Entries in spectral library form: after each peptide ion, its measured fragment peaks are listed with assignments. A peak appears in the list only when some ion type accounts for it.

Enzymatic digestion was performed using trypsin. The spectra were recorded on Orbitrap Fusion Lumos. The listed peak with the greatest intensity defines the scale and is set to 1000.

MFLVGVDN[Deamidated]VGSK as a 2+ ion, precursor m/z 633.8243
```
120.081   422 = immonium F
129.102   476 = y1-H2O
147.113   234 = y1
251.121   1000 = a2
279.116   904 = b2
291.166   218 = y3
390.235   241 = y4
392.201   343 = b3
505.262   139 = y5
620.290   155 = y6
719.360   118 = y7
776.378   998 = y8
875.445   617 = y9
988.527   379 = y10
```
Chance of being right: 99%